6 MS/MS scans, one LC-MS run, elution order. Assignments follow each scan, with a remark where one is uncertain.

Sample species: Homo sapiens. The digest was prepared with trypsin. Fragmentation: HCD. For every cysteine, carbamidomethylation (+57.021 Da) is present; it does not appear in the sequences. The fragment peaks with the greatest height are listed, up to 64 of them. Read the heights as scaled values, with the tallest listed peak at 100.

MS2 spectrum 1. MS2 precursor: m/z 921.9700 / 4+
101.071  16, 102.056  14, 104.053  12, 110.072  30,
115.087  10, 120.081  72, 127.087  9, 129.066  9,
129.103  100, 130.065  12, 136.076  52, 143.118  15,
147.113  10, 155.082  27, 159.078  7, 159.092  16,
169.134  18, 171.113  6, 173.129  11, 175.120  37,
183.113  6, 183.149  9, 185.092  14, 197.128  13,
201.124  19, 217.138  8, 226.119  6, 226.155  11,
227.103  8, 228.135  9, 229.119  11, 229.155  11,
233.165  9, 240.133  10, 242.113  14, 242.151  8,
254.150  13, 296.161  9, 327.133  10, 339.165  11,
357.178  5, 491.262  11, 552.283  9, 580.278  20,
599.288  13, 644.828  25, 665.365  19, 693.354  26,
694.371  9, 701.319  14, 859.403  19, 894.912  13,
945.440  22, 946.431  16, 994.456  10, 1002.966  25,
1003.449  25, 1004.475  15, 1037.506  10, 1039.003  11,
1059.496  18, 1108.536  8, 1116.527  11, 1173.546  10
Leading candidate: KKVVLDGEEVQIDILDTAGQEDYAAIRDNYFR via the M+1 peak
Match probability: 0.90
Alternative assignments: n/a
Ions assigned:
101.071  16 imm. Q, 102.056  14 imm. E, 104.053  12 ?, 110.072  30 ?,
115.087  10 ?, 120.081  72 imm. F, 127.087  9 ?, 129.066  9 internal-AG,
129.103  100 b2 2+, 130.065  12 ?, 136.076  52 imm. Y, 143.118  15 ?,
147.113  10 ?, 155.082  27 ?, 159.078  7 ?, 159.092  16 ?,
169.134  18 ?, 171.113  6 ?, 173.129  11 ?, 175.120  37 y1,
183.113  6 ?, 183.149  9 ?, 185.092  14 ?, 197.128  13 ?,
201.124  19 internal-LD-CO, 217.138  8 ?, 226.119  6 ?, 226.155  11 ?,
227.103  8 ?, 228.135  9 internal-VQ, 229.119  11 internal-LD, 229.155  11 ?,
233.165  9 ?, 240.133  10 ?, 242.113  14 ?, 242.151  8 internal-QI,
254.150  13 ?, 296.161  9 ?, 327.133  10 ?, 339.165  11 internal-EVQ-H2O,
357.178  5 internal-EVQ, 491.262  11 b9-NH3 2+, 552.283  9 ?, 580.278  20 ?,
599.288  13 y4, 644.828  25 y10 2+, 665.365  19 ?, 693.354  26 ?,
694.371  9 ?, 701.319  14 ?, 859.403  19 y14 2+, 894.912  13 y15 2+,
945.440  22 y16 2+, 946.431  16 ?, 994.456  10 y17-NH3 2+, 1002.966  25 y17 2+,
1003.449  25 ?, 1004.475  15 ?, 1037.506  10 y8-NH3, 1039.003  11 ?,
1059.496  18 y18 2+, 1108.536  8 y9-NH3, 1116.527  11 ?, 1173.546  10 y20 2+

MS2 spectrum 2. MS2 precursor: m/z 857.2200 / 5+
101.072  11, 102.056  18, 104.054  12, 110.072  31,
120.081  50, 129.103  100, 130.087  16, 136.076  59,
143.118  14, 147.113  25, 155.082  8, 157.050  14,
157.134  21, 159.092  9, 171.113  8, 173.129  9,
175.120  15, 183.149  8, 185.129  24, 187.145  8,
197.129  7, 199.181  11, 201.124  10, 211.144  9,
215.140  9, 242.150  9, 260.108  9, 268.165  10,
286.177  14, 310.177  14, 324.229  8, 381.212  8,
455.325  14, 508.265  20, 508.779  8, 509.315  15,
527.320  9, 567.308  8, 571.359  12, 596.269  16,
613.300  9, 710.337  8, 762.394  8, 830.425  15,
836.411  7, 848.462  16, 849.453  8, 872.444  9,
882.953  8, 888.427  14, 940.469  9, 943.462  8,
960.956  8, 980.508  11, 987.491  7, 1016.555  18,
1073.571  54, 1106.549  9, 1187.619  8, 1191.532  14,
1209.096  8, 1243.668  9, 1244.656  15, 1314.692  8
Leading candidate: LAEQAERYDDMAAAMKAVTEQGHELSNEERNLLSVAYK via the M+1 peak
Match probability: 0.55
Alternative assignments: n/a
Ions assigned:
101.072  11 imm. Q, 102.056  18 imm. E, 104.054  12 imm. M, 110.072  31 imm. H,
120.081  50 ?, 129.103  100 y1-H2O, 130.087  16 y1-NH3, 136.076  59 imm. Y,
143.118  14 ?, 147.113  25 y1, 155.082  8 ?, 157.050  14 ?,
157.134  21 a2, 159.092  9 ?, 171.113  8 ?, 173.129  9 ?,
175.120  15 ?, 183.149  8 ?, 185.129  24 b2, 187.145  8 ?,
197.129  7 ?, 199.181  11 ?, 201.124  10 ?, 211.144  9 ?,
215.140  9 ?, 242.150  9 ?, 260.108  9 ?, 268.165  10 ?,
286.177  14 a3, 310.177  14 y2, 324.229  8 ?, 381.212  8 y3,
455.325  14 ?, 508.265  20 y13 3+, 508.779  8 ?, 509.315  15 ?,
527.320  9 ?, 567.308  8 y5, 571.359  12 ?, 596.269  16 b10 2+,
613.300  9 ?, 710.337  8 ?, 762.394  8 ?, 830.425  15 ?,
836.411  7 ?, 848.462  16 ?, 849.453  8 ?, 872.444  9 y23 3+,
882.953  8 y15 2+, 888.427  14 ?, 940.469  9 ?, 943.462  8 b8-H2O,
960.956  8 ?, 980.508  11 ?, 987.491  7 ?, 1016.555  18 ?,
1073.571  54 ?, 1106.549  9 ?, 1187.619  8 ?, 1191.532  14 b10,
1209.096  8 ?, 1243.668  9 ?, 1244.656  15 ?, 1314.692  8 ?

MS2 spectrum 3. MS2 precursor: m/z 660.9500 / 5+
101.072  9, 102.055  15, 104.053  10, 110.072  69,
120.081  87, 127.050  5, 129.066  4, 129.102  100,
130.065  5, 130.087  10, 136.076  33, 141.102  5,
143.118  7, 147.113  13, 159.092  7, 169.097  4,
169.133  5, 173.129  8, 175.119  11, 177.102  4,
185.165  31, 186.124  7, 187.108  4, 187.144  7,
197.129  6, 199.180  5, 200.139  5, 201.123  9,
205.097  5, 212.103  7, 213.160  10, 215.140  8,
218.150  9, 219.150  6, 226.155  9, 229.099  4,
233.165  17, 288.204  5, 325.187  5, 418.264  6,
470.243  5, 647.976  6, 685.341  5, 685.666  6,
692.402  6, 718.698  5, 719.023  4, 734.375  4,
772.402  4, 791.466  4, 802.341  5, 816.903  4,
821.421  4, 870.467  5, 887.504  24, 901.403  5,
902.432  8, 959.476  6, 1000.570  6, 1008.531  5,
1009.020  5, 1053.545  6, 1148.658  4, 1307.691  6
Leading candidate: VLGNPKSDEMNVKVLDFEHFLPMLQTVAK via the M+1 peak
Match probability: 0.85
Alternative assignments: n/a
Ions assigned:
101.072  9 imm. Q, 102.055  15 imm. E, 104.053  10 imm. M, 110.072  69 imm. H,
120.081  87 imm. F, 127.050  5 ?, 129.066  4 ?, 129.102  100 y1-H2O,
130.065  5 ?, 130.087  10 y1-NH3, 136.076  33 ?, 141.102  5 ?,
143.118  7 ?, 147.113  13 y1, 159.092  7 ?, 169.097  4 ?,
169.133  5 ?, 173.129  8 ?, 175.119  11 ?, 177.102  4 ?,
185.165  31 a2, 186.124  7 ?, 187.108  4 ?, 187.144  7 ?,
197.129  6 ?, 199.180  5 ?, 200.139  5 y2-H2O, 201.123  9 y2-NH3,
205.097  5 ?, 212.103  7 internal-NP, 213.160  10 b2, 215.140  8 ?,
218.150  9 y2, 219.150  6 ?, 226.155  9 internal-PK, 229.099  4 internal-PM,
233.165  17 ?, 288.204  5 ?, 325.187  5 ?, 418.264  6 y4,
470.243  5 internal-PMLQ, 647.976  6 ?, 685.341  5 ?, 685.666  6 ?,
692.402  6 ?, 718.698  5 ?, 719.023  4 ?, 734.375  4 ?,
772.402  4 y13-NH3 2+, 791.466  4 ?, 802.341  5 ?, 816.903  4 ?,
821.421  4 ?, 870.467  5 b16 2+, 887.504  24 y8, 901.403  5 ?,
902.432  8 ?, 959.476  6 ?, 1000.570  6 ?, 1008.531  5 ?,
1009.020  5 ?, 1053.545  6 ?, 1148.658  4 ?, 1307.691  6 ?

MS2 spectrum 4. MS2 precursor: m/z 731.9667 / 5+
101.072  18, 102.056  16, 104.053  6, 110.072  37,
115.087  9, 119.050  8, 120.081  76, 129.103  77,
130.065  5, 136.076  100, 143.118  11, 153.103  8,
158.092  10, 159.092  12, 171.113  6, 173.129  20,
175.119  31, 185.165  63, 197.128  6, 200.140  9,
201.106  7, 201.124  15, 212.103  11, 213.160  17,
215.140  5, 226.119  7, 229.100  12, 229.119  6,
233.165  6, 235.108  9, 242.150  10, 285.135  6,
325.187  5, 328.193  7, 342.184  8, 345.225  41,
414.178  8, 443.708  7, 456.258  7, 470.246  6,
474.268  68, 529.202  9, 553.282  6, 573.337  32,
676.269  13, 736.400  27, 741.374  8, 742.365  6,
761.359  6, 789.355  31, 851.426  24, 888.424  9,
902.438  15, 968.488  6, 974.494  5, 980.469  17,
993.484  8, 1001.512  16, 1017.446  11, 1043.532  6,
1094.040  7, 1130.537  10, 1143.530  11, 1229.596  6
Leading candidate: VLDFEHFLPMLQTVAKNKDQGTYEDYVEGLR
Match probability: 0.90
Alternative assignments: n/a
Ions assigned:
101.072  18 imm. Q, 102.056  16 imm. E, 104.053  6 imm. M, 110.072  37 imm. H,
115.087  9 ?, 119.050  8 ?, 120.081  76 imm. F, 129.103  77 ?,
130.065  5 ?, 136.076  100 imm. Y, 143.118  11 internal-VA-CO, 153.103  8 ?,
158.092  10 y1-NH3, 159.092  12 ?, 171.113  6 internal-VA, 173.129  20 internal-TV-CO,
175.119  31 y1, 185.165  63 a2, 197.128  6 ?, 200.140  9 internal-AK,
201.106  7 internal-PM-CO, 201.124  15 internal-TV, 212.103  11 ?, 213.160  17 b2,
215.140  5 ?, 226.119  7 ?, 229.100  12 internal-PM, 229.119  6 internal-LD,
233.165  6 ?, 235.108  9 ?, 242.150  10 internal-LQ, 285.135  6 internal-HF,
325.187  5 ?, 328.193  7 ?, 342.184  8 internal-LPM, 345.225  41 y3,
414.178  8 internal-FEH, 443.708  7 ?, 456.258  7 y4-H2O, 470.246  6 internal-PMLQ,
474.268  68 y4, 529.202  9 internal-DFEH, 553.282  6 ?, 573.337  32 y5,
676.269  13 ?, 736.400  27 y6, 741.374  8 ?, 742.365  6 ?,
761.359  6 ?, 789.355  31 ?, 851.426  24 y7, 888.424  9 b7,
902.438  15 ?, 968.488  6 ?, 974.494  5 ?, 980.469  17 y8,
993.484  8 y17 2+, 1001.512  16 b8, 1017.446  11 ?, 1043.532  6 ?,
1094.040  7 ?, 1130.537  10 ?, 1143.530  11 y9, 1229.596  6 b10

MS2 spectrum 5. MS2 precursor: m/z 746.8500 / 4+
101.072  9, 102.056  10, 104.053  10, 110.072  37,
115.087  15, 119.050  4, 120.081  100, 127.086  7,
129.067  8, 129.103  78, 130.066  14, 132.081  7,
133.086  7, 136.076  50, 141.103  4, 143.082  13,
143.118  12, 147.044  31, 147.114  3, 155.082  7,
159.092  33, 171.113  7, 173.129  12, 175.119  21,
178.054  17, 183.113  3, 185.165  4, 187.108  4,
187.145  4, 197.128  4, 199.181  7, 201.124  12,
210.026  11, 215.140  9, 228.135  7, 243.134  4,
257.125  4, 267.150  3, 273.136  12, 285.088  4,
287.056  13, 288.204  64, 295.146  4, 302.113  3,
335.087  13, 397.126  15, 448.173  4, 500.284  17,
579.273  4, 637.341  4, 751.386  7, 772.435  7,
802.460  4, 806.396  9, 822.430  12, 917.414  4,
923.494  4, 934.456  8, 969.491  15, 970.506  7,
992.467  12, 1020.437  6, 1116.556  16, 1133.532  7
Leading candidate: AANWYEREIWDMFGVFFANHPDLR
Match probability: 0.90
Alternative assignments: n/a
Ions assigned:
101.072  9 ?, 102.056  10 imm. E, 104.053  10 imm. M, 110.072  37 imm. H,
115.087  15 a2, 119.050  4 ?, 120.081  100 imm. F, 127.086  7 ?,
129.067  8 ?, 129.103  78 ?, 130.066  14 ?, 132.081  7 ?,
133.086  7 ?, 136.076  50 imm. Y, 141.103  4 ?, 143.082  13 b2,
143.118  12 ?, 147.044  31 ?, 147.114  3 ?, 155.082  7 ?,
159.092  33 imm. W, 171.113  7 ?, 173.129  12 ?, 175.119  21 y1,
178.054  17 ?, 183.113  3 ?, 185.165  4 ?, 187.108  4 ?,
187.145  4 ?, 197.128  4 ?, 199.181  7 ?, 201.124  12 ?,
210.026  11 ?, 215.140  9 internal-EI-CO, 228.135  7 ?, 243.134  4 internal-EI,
257.125  4 b3, 267.150  3 internal-FF-CO, 273.136  12 ?, 285.088  4 ?,
287.056  13 ?, 288.204  64 y2, 295.146  4 internal-FF, 302.113  3 internal-WD,
335.087  13 ?, 397.126  15 ?, 448.173  4 ?, 500.284  17 y4,
579.273  4 ?, 637.341  4 y5, 751.386  7 y6, 772.435  7 ?,
802.460  4 ?, 806.396  9 ?, 822.430  12 y7, 917.414  4 ?,
923.494  4 ?, 934.456  8 ?, 969.491  15 y8, 970.506  7 ?,
992.467  12 ?, 1020.437  6 ?, 1116.556  16 y9, 1133.532  7 b9

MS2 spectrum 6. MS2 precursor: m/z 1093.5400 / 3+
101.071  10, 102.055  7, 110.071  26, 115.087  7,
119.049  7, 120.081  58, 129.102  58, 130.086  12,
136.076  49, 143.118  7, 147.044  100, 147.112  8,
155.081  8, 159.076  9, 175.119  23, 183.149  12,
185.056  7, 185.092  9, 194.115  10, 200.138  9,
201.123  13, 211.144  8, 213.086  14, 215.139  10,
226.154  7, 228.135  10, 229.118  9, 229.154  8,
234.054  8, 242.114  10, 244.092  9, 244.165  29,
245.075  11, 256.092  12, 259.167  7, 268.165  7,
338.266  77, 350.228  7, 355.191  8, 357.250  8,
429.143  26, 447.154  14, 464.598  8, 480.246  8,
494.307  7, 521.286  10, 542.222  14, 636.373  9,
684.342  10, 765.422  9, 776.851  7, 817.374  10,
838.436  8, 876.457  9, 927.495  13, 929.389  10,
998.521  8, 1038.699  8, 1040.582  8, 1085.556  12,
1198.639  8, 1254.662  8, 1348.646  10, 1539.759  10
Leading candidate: (ac)-MDGTIKEALSVVSDDQSLFDSAYGAAAHLPK
Match probability: 0.90
Alternative assignments: n/a
Ions assigned:
101.071  10 imm. Q, 102.055  7 imm. E, 110.071  26 imm. H, 115.087  7 ?,
119.049  7 ?, 120.081  58 imm. F, 129.102  58 y1-H2O, 130.086  12 y1-NH3,
136.076  49 imm. Y, 143.118  7 ?, 147.044  100 ?, 147.112  8 y1,
155.081  8 ?, 159.076  9 ?, 175.119  23 ?, 183.149  12 ?,
185.056  7 ?, 185.092  9 ?, 194.115  10 ?, 200.138  9 ?,
201.123  13 ?, 211.144  8 ?, 213.086  14 ?, 215.139  10 ?,
226.154  7 y2-H2O, 228.135  10 ?, 229.118  9 ?, 229.154  8 ?,
234.054  8 ?, 242.114  10 ?, 244.092  9 ?, 244.165  29 y2,
245.075  11 ?, 256.092  12 ?, 259.167  7 ?, 268.165  7 ?,
338.266  77 ?, 350.228  7 ?, 355.191  8 ?, 357.250  8 y3,
429.143  26 b4-H2O, 447.154  14 b4, 464.598  8 ?, 480.246  8 ?,
494.307  7 y4, 521.286  10 ?, 542.222  14 b5-H2O, 636.373  9 y6,
684.342  10 ?, 765.422  9 ?, 776.851  7 ?, 817.374  10 b7,
838.436  8 y16 2+, 876.457  9 ?, 927.495  13 y9, 929.389  10 ?,
998.521  8 ?, 1038.699  8 ?, 1040.582  8 ?, 1085.556  12 y11,
1198.639  8 ?, 1254.662  8 ?, 1348.646  10 ?, 1539.759  10 ?